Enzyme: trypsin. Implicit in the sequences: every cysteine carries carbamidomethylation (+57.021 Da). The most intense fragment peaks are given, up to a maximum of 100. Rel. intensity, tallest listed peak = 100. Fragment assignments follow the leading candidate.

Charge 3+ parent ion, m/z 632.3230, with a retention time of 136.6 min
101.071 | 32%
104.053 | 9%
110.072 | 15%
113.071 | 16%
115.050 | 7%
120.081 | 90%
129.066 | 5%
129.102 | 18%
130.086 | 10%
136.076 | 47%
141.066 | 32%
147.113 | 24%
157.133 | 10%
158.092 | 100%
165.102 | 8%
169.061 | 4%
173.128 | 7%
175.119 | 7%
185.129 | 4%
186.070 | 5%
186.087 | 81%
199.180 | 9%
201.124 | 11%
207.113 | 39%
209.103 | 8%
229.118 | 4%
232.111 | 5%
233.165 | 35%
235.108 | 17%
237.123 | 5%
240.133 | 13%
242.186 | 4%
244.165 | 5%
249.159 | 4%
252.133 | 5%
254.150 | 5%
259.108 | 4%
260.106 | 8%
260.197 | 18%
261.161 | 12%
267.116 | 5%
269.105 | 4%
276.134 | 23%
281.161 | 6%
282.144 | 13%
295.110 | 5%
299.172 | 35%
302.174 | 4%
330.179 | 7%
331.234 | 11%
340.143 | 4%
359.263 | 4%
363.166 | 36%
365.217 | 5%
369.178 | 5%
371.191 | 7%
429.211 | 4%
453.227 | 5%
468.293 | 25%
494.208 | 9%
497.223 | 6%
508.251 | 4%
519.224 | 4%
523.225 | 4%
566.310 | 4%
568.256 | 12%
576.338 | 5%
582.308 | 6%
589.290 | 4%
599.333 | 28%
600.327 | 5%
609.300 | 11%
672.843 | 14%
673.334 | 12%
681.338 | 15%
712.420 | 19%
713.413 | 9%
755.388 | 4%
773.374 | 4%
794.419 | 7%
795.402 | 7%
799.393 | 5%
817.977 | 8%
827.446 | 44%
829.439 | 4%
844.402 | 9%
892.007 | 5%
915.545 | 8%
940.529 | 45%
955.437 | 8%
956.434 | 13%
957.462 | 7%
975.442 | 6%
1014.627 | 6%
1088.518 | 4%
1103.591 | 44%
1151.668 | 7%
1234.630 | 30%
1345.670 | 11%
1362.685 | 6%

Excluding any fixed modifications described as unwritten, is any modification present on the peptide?
No, there is none to report.

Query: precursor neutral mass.
(m/z − 1.00728) × 3 = 1893.947 Da.

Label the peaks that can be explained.
147.113: y1 +K, 260.197: y2 +L, 331.234: y3 +A, 468.293: y4 +H, 599.333: y5 +M, 712.420: y6 +I, 827.446: y7 +D, 940.529: y8 +L, 1103.591: y9 +Y, 1234.630: y10 +M, 1362.685: y11 +Q, 755.388: y12²⁺ +F, 186.087: b2 +NA, 299.172: b3 +I, 955.437: b8, 129.102: y1-H2O, 130.086: y1-NH3, 242.186: y2-H2O, 582.308: y5-NH3, 1345.670: y11-NH3, 672.843: y11-H2O²⁺, 673.334: y11-NH3²⁺, 169.061: b2-NH3, 281.161: b3-H2O, 282.144: b3-NH3, 369.178: b4-NH3, 158.092: a2, 157.133: internal AI-CO, 173.128: internal IS-CO, 185.129: internal AI, 201.124: internal IS, 207.113: internal SF-CO, 209.103: internal HA, 229.118: internal LD, 232.111: internal QM-CO, 235.108: internal SF, 260.106: internal QM, 267.116: internal MY-CO, 269.105: internal MH, 276.134: internal FQ, 295.110: internal MY, 340.143: internal MHA, 363.166: internal SFQ, 453.227: internal IMHA, 494.208: internal SFQM, 523.225: internal MYLD, 101.071: imm Q, 104.053: imm M, 110.072: imm H, 120.081: imm F, 136.076: imm Y

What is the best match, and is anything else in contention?
NAISFQMYLDIMHALK
Match probability: 99%

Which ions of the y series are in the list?
y1, y2, y3, y4, y5, y6, y7, y8, y9, y10, y11 and y12.

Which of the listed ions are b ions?
b2, b3 and b8.